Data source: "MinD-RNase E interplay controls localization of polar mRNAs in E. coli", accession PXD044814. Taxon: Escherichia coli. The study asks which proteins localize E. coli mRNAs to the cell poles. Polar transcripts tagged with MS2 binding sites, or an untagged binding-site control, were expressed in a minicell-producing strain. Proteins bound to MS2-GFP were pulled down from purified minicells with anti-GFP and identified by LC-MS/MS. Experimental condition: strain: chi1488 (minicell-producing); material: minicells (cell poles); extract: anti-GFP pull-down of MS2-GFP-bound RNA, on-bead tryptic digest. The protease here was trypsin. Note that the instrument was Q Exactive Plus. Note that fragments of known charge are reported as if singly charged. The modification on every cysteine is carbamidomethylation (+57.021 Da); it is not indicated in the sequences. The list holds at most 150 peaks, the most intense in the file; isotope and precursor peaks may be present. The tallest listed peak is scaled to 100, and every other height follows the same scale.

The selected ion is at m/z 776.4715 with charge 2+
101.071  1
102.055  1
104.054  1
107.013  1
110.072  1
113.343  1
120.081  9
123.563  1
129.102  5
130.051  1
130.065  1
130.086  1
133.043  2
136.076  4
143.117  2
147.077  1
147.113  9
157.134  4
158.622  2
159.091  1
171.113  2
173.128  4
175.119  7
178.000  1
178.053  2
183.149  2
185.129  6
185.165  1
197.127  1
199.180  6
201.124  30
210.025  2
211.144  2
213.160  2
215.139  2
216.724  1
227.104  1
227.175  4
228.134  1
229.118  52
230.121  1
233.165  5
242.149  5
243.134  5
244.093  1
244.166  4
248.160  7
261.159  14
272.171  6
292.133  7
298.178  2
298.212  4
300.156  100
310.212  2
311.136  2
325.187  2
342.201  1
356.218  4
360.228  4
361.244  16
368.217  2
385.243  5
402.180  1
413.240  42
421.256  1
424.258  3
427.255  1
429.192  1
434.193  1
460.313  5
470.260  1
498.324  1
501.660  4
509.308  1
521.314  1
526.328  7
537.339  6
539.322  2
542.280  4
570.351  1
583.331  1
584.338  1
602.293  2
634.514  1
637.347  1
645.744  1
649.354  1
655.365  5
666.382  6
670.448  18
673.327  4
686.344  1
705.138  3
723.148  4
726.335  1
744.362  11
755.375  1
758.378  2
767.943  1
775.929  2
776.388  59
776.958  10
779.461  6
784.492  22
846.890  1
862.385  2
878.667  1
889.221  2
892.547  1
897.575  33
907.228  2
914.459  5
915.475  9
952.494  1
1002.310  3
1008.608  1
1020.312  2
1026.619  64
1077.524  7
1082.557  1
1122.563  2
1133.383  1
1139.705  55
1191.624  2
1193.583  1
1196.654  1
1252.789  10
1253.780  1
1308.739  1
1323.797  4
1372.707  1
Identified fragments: 102.055 imm E, 129.102 y1-H2O, 130.086 y1-NH3, 147.113 y1, 157.134 internal LA-CO, 183.149 internal PL-CO, 185.129 internal LA, 185.165 internal LV-CO, 197.127 internal IT-H2O, 199.180 internal LI-CO, 201.124 a2, 211.144 internal PL, 213.160 internal LV, 215.139 internal IT, 227.175 internal LI, 228.134 internal IN, 229.118 b2, 230.121 b2 isotope, 243.134 internal IE, 248.160 y2, 298.212 internal LAL, 300.156 b3, 310.212 internal PLV, 325.187 internal INP, 356.218 internal LIE, 361.244 y3, 385.243 a4, 413.240 b4, 424.258 internal NPLV, 427.255 internal ALIE, 460.313 y4, 470.260 internal IEIN, 526.328 b5, 570.351 y10^2+, 655.365 b6, 670.448 y6, 784.492 y7, 897.575 y8, 1008.608 y9-H2O, 1026.619 y9, 1139.705 y10, 1252.789 y11
Suggested sequence: DLALIEINPLVITK - 0.99
Mods: none; Molecular formula: C72H126N16O21; Calculated mass: 1550.9283 Da; Cleavages seen: 11 of 13; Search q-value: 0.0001; Protein: Succinate--CoA ligase [ADP-forming] subunit beta (sucC, P0A838); Species: Escherichia coli; Measured neutral mass: 1550.928 Da; Residues the ladder does not order: D1-L2, P9-L10